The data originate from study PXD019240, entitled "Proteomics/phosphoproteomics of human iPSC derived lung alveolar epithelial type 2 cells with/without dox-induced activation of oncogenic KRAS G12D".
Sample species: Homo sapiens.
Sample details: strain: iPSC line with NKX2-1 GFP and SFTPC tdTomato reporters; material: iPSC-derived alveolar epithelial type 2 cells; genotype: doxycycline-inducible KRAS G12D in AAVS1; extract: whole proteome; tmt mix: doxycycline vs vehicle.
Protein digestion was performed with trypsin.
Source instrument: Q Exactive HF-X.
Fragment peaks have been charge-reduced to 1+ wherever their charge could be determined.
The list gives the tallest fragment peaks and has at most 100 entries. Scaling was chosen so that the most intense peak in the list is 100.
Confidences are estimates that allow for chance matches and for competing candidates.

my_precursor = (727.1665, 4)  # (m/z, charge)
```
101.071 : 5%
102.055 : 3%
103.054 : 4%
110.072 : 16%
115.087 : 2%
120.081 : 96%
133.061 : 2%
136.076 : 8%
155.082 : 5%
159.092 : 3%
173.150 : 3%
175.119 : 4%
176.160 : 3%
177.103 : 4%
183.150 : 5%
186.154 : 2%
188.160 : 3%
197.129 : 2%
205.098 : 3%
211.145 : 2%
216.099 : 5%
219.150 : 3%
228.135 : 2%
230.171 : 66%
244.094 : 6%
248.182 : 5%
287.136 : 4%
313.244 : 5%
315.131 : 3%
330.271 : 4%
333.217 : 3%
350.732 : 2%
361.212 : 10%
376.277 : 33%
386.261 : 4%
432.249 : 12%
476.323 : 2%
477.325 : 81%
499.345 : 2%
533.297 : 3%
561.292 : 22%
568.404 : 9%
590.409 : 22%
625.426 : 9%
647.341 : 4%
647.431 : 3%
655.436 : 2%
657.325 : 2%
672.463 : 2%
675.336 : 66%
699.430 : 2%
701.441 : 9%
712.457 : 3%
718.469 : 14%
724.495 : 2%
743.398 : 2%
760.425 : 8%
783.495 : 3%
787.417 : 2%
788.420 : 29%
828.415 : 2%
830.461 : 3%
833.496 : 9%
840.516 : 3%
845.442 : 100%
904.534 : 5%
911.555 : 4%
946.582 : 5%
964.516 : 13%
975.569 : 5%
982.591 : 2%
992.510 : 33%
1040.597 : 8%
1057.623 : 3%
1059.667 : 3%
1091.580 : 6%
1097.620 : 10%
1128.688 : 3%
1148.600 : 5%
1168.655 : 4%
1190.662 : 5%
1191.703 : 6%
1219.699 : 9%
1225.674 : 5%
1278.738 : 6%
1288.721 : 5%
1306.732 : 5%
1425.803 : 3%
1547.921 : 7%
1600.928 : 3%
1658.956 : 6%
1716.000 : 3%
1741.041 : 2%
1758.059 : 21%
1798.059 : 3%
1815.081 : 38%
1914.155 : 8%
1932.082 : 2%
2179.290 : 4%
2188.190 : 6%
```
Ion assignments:
376.277,y1 +K[+229.1629]
477.325,y2 +T
590.409,y3 +I
718.469,y4 +Q
833.496,y5 +D
904.534,y6 +A
975.569,y7 +A
1190.662,y9 +SQ
1547.921,y10 +K[+229.1629]
1758.059,y12 +PL
1815.081,y13 +G
1914.155,y14 +V
361.212,b1 +[+229.1629]-M
432.249,b2 +A
561.292,b3 +E
675.336,b4 +N
788.420,b5 +L
845.442,b6 +G
992.510,b7 +F
1091.580,b8 +V
1148.600,b9 +G
1716.000,b12 +PLK[+229.1629]
2188.190,b17
701.441,y4-NH3
350.732,y4-H2O^2+
1741.041,y12-NH3
1798.059,y13-NH3
657.325,b4-H2O
828.415,b6-NH3
333.217,a1
533.297,a3
647.341,a4
760.425,a5
964.516,a7
155.082,internal-GP
177.103,internal-GF-CO
183.150,internal-PL-CO
205.098,internal-GF
211.145,internal-PL
216.099,internal-SQ
228.135,internal-NL
244.094,internal-EN
287.136,internal-SQA
315.131,internal-AEN
568.404,internal-PLK[+229.1629]
625.426,internal-GPLK[+229.1629]
655.436,internal-PLK[+229.1629]S
783.495,internal-PLK[+229.1629]SQ
101.071,immonium Q
102.055,immonium E
120.081,immonium F
230.171,whole tag
Best candidate: [+229.1629]-MAENLGFVGPLK[+229.1629]SQAADQITK[+229.1629]
Probability correct: 99%
Calculated monoisotopic mass: 2904.6351 Da | Precursor error: +0.6 ppm | Bonds covered: 18 of 20 | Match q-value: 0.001 | From protein: Succinate--CoA ligase [GDP-forming] subunit beta, mitochondrial (SUCLG2, Q96I99) | Residues: 207-227 | Stretches of unproven order: P10-L11, S13-Q14